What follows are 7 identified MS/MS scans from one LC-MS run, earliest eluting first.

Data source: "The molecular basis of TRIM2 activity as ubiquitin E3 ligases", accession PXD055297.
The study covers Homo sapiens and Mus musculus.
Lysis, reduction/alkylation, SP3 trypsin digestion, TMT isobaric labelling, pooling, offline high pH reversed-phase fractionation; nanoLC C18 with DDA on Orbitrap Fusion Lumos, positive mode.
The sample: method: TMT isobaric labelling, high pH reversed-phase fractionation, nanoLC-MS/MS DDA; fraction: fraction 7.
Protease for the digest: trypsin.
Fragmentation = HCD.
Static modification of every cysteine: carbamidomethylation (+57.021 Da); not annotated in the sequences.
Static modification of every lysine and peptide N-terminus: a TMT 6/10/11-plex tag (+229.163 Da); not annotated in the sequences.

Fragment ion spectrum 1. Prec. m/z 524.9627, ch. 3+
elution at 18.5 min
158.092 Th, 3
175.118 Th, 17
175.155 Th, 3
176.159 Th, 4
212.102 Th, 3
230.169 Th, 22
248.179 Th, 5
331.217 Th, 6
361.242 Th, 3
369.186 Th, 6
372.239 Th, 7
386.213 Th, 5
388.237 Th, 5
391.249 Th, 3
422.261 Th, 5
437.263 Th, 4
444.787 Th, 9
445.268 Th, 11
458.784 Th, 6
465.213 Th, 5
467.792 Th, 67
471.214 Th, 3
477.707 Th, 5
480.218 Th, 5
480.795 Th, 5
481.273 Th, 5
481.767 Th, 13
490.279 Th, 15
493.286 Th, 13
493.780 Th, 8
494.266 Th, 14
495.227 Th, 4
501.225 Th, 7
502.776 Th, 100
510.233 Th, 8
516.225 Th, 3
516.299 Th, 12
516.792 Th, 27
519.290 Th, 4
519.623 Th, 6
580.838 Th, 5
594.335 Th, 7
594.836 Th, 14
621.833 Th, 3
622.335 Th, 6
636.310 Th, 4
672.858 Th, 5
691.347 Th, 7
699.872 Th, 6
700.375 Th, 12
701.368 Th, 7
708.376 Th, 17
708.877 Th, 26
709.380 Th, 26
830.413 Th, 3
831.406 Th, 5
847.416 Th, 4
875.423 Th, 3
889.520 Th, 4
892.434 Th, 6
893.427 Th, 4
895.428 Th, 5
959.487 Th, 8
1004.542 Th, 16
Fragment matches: y1-NH3 (158.09), y1 (175.12), whole tag (230.17), b1 (331.22), y3-NH3 (369.19), y4^2 (372.24), y3 (386.21), b2 (388.24), precursor-NH3^3 (519.29), precursor-NH3^3 isotope (519.62), b7^2 (594.34), y9^2 (621.83), b5 (701.37), b6 (830.41)
Shortlist:
#1 TGPSEEKPNR [0.90]
Intensity explained: 15% | Neutral mass: 1571.866 Da

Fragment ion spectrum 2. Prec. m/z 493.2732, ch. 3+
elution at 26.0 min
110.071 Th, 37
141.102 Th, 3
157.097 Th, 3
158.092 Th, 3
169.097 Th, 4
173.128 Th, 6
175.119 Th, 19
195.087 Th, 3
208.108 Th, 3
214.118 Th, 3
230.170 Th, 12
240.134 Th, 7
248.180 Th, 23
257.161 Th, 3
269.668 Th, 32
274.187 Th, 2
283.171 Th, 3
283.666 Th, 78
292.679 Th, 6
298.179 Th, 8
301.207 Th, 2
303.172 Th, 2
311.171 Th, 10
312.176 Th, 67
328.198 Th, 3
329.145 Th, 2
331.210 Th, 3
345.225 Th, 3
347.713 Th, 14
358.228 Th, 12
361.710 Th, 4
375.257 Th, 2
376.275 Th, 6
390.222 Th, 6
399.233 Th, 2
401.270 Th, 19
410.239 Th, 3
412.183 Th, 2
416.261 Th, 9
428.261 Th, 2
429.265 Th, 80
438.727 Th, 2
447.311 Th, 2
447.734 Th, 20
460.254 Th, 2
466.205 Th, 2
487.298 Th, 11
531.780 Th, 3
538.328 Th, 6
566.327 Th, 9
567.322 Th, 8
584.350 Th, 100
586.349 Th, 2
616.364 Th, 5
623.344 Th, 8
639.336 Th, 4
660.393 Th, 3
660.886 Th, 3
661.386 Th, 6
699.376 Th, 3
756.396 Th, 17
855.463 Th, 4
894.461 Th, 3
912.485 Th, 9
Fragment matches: H immonium (110.07), internal PA-CO (141.10), internal GV (157.10), y1-NH3 (158.09), internal PA (169.10), y1 (175.12), internal HG (195.09), internal GVG (214.12), whole tag (230.17), internal PAA (240.13), y2-NH3 (257.16), y2 (274.19), b4^2 (283.67), y6^2 (292.68), b1 (301.21), b5-H2O^2 (303.17), internal PAAA (311.17), b5^2 (312.18), y3-NH3 (328.20), internal GVGD (329.15), y3 (345.23), b2 (358.23), b6^2 (361.71), b7^2 (390.22), y4-NH3 (399.23), a3 (401.27), internal PAAAV (410.24), y4 (416.26), b3 (429.27), b8-H2O^2 (438.73), b8^2 (447.73), y5 (487.30), b10^2 (531.78), a4 (538.33), b4 (566.33), y6-NH3 (567.32), y6 (584.35), b5 (623.34), y7 (699.38), y8 (756.40), y9 (855.46), b8 (894.46), y10 (912.49)
Shortlist:
#1 AGAHGVGDPAAAVR [0.99]
Intensity explained: 82% | Neutral mass: 1476.798 Da

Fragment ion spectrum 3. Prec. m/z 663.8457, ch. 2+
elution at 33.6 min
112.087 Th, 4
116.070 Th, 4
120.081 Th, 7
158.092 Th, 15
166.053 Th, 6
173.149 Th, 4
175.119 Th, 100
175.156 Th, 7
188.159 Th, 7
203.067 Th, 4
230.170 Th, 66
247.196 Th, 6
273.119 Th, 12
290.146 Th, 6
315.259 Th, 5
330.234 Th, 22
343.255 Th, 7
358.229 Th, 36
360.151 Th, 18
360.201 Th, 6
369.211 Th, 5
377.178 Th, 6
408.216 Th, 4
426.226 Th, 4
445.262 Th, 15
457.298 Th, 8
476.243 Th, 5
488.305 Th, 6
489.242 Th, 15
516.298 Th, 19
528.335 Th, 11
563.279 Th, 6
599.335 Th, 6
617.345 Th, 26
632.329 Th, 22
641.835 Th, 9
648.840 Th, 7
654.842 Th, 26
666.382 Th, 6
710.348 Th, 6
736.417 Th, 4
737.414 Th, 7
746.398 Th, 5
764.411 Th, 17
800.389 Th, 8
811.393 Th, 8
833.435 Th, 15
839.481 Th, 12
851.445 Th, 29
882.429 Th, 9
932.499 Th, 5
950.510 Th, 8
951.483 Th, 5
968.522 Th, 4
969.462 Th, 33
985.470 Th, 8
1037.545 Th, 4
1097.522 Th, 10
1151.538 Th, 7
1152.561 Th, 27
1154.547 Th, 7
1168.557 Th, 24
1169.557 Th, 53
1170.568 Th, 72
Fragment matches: R-NH3 immonium (112.09), F immonium (120.08), y1-NH3 (158.09), y1 (175.12), internal SD (203.07), whole tag (230.17), y2-NH3 (273.12), y2 (290.15), a1 (330.23), b1 (358.23), y3-NH3 (360.15), y3 (377.18), b2 (445.26), y4 (476.24), a3 (488.31), b3 (516.30), y5 (563.28), b4-H2O (599.34), b4 (617.35), precursor-H2O^2 (654.84), y6 (710.35), a5 (736.42), b5-H2O (746.40), b5 (764.41), y7 (811.39), b6-H2O (833.44), b6 (851.45), y8 (882.43), b7-H2O (932.50), b7 (950.51), y9 (969.46), b8 (1037.55), b9 (1152.56)
Shortlist:
#1 QSATFSVSDR [0.99]
Intensity explained: 62% | Neutral mass: 1325.677 Da

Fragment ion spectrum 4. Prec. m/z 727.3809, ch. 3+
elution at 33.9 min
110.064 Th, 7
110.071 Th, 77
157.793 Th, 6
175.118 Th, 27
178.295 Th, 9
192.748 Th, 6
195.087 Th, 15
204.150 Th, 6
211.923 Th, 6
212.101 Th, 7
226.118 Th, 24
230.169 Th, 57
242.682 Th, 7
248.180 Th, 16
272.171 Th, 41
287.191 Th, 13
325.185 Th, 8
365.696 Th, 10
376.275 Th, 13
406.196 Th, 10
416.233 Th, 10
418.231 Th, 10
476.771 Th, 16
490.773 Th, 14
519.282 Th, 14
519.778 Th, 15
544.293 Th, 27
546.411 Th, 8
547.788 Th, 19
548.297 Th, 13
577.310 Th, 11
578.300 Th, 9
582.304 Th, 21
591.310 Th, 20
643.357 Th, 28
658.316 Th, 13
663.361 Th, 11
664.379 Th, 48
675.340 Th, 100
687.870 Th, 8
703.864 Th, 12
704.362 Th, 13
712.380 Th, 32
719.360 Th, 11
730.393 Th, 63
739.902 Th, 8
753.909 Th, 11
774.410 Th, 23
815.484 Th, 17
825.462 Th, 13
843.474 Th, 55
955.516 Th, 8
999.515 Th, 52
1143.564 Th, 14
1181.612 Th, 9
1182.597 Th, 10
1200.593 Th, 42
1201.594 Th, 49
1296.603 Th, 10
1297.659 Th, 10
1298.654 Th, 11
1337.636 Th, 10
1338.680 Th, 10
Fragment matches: H immonium (110.07), y1 (175.12), internal HG (195.09), internal PQ (226.12), whole tag (230.17), b1 (287.19), internal PQV (325.19), b2 (416.23), b7^2 (490.77), b8^2 (519.28), b3 (544.29), b9^2 (547.79), b10-H2O^2 (582.30), b10^2 (591.31), b4 (643.36), y7-NH3 (658.32), y7 (675.34), b12^2 (703.86), b12^2 isotope (704.36), b5-H2O (712.38), b5 (730.39), y8 (774.41), a6 (815.48), b6-H2O (825.46), b6 (843.47), y10 (999.52), y12 (1143.56), b10 (1181.61), y13-H2O (1182.60), y13 (1200.59), y13 isotope (1201.59)
Shortlist:
#1 GEQVSLHGGSPQVPATGSSR [0.99]
Intensity explained: 70% | Neutral mass: 2179.121 Da

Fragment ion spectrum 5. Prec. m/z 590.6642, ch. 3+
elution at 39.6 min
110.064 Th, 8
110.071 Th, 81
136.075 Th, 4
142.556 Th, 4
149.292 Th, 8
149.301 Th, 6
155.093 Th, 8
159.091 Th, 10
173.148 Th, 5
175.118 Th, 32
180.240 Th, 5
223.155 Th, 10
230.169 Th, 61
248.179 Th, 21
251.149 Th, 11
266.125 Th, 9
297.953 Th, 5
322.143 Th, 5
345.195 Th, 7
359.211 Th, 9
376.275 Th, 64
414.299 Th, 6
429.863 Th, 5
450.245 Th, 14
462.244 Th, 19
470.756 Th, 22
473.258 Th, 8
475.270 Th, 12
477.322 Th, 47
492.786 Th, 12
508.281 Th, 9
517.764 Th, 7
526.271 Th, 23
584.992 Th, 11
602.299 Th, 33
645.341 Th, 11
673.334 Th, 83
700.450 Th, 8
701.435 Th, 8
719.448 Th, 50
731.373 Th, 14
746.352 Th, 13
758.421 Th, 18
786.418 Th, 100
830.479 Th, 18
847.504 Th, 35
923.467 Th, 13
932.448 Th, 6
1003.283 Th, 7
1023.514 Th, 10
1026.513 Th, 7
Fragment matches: H immonium (110.07), internal LH-CO (223.16), whole tag (230.17), internal LH (251.15), internal HQ (266.13), b1 (359.21), y1 (376.28), internal ALHQ (450.25), b6^2 (462.24), b2 (473.26), y2 (477.32), y6^2 (492.79), b7^2 (526.27), precursor-NH3^3 (584.99), b3 (602.30), a4 (645.34), b4 (673.33), y4-H2O (701.44), y4 (719.45), a5 (758.42), b5 (786.42), y5-NH3 (830.48), y5 (847.50), b6 (923.47)
Shortlist:
#1 ENEALHQELTK [0.99]
Intensity explained: 75% | Neutral mass: 1768.971 Da

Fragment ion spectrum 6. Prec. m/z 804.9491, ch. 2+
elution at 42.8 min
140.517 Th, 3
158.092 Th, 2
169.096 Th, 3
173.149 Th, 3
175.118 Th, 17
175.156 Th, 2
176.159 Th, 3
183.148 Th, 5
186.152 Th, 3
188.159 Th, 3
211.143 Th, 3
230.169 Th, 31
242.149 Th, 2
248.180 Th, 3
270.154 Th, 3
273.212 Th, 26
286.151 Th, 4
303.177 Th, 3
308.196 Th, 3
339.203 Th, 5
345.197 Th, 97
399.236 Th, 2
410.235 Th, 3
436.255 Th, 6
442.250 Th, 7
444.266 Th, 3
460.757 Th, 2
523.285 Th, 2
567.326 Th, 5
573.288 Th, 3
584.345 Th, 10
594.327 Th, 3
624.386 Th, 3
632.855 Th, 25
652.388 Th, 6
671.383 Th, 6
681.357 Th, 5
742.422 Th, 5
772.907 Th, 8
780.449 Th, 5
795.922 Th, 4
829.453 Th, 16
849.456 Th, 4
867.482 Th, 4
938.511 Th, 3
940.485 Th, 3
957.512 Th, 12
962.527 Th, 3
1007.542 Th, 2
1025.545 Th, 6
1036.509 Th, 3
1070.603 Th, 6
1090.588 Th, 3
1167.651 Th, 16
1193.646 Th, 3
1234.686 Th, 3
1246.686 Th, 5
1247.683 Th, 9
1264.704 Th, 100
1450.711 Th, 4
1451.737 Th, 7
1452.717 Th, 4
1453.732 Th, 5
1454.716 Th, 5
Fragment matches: y1-NH3 (158.09), internal PA (169.10), y1 (175.12), internal PL-CO (183.15), internal PL (211.14), whole tag (230.17), internal LQ (242.15), y2-NH3 (286.15), y2 (303.18), internal PPL (308.20), internal PLQ (339.20), b1 (345.20), y3-NH3 (399.24), internal PPLQ (436.26), b2 (442.25), internal PPLQS (523.29), y5-NH3 (567.33), y5 (584.35), internal PPLQSA (594.33), y12^2 (632.86), b4 (652.39), y6 (671.38), y7 (742.42), b5 (780.45), y8 (829.45), b6 (867.48), b7 (938.51), y9-NH3 (940.49), y9 (957.51), b8-H2O (1007.54), b8 (1025.55), y10 (1070.60), y11 (1167.65), b10 (1193.65), y12-H2O (1246.69), y12-NH3 (1247.68), y12 (1264.70)
Shortlist:
#1 DPPLQSASPALQR [0.99]
Intensity explained: 79% | Neutral mass: 1607.884 Da

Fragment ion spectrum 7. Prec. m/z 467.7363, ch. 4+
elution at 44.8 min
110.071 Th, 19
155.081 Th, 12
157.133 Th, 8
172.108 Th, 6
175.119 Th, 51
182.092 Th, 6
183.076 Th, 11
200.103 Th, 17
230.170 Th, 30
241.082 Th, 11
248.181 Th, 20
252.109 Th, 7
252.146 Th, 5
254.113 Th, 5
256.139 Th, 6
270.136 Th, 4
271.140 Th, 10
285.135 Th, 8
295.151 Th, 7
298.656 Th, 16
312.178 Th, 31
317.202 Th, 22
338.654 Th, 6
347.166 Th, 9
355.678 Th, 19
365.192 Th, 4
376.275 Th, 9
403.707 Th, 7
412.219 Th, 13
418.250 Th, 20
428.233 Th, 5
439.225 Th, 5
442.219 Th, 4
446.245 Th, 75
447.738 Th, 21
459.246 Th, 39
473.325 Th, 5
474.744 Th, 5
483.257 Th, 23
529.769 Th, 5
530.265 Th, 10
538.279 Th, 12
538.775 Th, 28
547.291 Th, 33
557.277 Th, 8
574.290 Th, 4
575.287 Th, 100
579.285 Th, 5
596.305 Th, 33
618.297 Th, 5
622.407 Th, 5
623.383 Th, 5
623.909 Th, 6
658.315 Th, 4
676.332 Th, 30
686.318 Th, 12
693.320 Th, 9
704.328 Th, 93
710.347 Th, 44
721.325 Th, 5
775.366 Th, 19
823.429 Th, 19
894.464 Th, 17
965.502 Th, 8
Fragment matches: H immonium (110.07), internal AQ-CO (172.11), y1 (175.12), internal AQ (200.10), whole tag (230.17), internal NH (252.11), internal AQA (271.14), internal HF (285.14), y2-NH3 (295.15), y4^2 (298.66), y2 (312.18), b1 (317.20), y5-NH3^2 (347.17), y5^2 (355.68), y9^3 (365.19), y6-NH3^2 (403.71), y6^2 (412.22), a2 (418.25), b2-H2O (428.23), y7-NH3^2 (439.23), y3-NH3 (442.22), b2 (446.25), y7^2 (447.74), y3 (459.25), y8-NH3^2 (474.74), y8^2 (483.26), y9-NH3^2 (538.78), y9^2 (547.29), b3-H2O (557.28), y10-NH3^2 (574.29), b3 (575.29), y4 (596.31), a4 (676.33), b4-H2O (686.32), y5-NH3 (693.32), b4 (704.33), y5 (710.35), b5 (775.37), y6 (823.43), y7 (894.46), y8 (965.50)
Shortlist:
#1 SEEEAQAALNHFHR [0.99]
Intensity explained: 85% | Neutral mass: 1866.916 Da